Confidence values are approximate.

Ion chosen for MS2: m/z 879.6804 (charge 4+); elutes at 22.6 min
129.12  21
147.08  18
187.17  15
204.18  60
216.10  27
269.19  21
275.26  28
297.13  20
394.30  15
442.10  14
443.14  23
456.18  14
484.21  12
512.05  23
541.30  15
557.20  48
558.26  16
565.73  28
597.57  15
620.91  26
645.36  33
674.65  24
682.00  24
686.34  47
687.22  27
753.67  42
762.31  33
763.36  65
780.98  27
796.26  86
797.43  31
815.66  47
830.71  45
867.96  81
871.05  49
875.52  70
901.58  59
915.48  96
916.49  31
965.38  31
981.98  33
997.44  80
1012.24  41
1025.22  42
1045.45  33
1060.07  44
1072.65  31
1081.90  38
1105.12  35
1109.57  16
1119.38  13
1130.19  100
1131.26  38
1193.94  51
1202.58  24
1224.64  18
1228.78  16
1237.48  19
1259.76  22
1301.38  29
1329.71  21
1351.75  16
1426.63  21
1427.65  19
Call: AGPAWM(ox)VTRSEGHEEKPLPPAQSQTQEGGPAAGK
Chance of being right: 0.98
PTMs: oxidation on M6 | Monoisotopic mass: 3514.6899 Da | Precursor mass error: +0.7 ppm | Matched intensity: 58% | Cleavages seen: 20 of 33 | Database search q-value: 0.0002 | Source protein: Microtubule-associated protein 6 (Map6, Q7TSJ2) | Location: 285-318 | Measured neutral mass: 3514.692 Da | Order not shown by the fragments: A1-G2, P3-A4, M6-E11, H13-E14, E15-L18, P30-A31
Annotated peaks:
915.48 y10
796.26 b22^3
997.44 b18^2
875.52 p-H2O^4
763.36 b14^2
204.18 y2
901.58 b25^3
1193.94 b22^2
557.20 y7
686.34 y8
1025.22 b29^3
753.67 b21^3
1012.24 y29^3
1105.12 b32^3
1045.45 b19^2
916.49 y10 M+1
1301.38 b24^2
565.73 y12^2
275.26 y3
687.22 y8 M+1
1202.58 b11
443.14 y5
1259.76 b12
129.12 b2
1329.71 y14
1426.63 y15
269.19 a4
297.13 b4
1427.65 y15 M+1
1237.48 b23^2
147.08 y1
1351.75 b25^2
558.26 y7 M+1
187.17 y2-NH3

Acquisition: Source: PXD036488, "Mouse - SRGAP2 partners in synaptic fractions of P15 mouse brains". The sample was sourced from Mus musculus. Experimental condition: strain: Swiss; material: brain synaptic membrane fraction; time: postnatal day 15; extract: co-immunoprecipitation, on-bead tryptic digest. Peptides were produced with trypsin as the protease. Instrument: Orbitrap Fusion; fragmentation: HCD. Low-resolution MS/MS; allow 0.5 m/z on fragment masses.